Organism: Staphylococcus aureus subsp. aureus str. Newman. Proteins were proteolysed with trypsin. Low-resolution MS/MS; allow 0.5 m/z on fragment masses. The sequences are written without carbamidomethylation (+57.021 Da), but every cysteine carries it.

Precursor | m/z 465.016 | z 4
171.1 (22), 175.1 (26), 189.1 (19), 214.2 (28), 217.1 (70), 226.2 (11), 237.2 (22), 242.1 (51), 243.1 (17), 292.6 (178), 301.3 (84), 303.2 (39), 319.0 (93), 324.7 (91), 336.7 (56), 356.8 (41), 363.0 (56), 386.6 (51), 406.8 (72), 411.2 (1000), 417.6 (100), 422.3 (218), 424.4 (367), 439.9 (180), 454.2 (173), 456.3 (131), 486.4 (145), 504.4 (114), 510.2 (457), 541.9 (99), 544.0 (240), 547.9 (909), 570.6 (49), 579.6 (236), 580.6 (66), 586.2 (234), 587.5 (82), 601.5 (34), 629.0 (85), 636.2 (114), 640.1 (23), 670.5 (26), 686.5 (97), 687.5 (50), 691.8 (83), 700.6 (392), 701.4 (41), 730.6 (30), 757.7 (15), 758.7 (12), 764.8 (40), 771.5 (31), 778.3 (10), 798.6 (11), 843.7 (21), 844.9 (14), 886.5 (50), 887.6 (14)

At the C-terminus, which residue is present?
Arginine, i.e. R.

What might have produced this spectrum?
TDIKEIADKIEQGIKR
Confidence in the match: 0.99

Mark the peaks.
175.1,y1
303.2,y2
237.2,y4^2
601.5,y5
301.3,y5^2
730.6,y6
843.7,y7
422.3,y7^2
486.4,y8^2
324.7,y8^3
544.0,y9^2
579.6,y10^2
636.2,y11^2
424.4,y11^3
700.6,y12^2
764.8,y13^2
510.2,y13^3
547.9,y14^3
586.2,y15^3
217.1,b2
771.5,b7
886.5,b8
629.0,b11^2
456.3,y4-NH3
887.6,b8 M+1

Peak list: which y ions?
y1, y2, y4, y5, y6, y7, y8, y9, y10, y11, y12, y13, y14 and y15.

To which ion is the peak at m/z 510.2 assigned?
Ion y13^3 is the peak at m/z 510.2: the last 13 residues (KEIADKIEQGIKR), charge 3+.

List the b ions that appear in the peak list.
b2, b7, b8 and b11.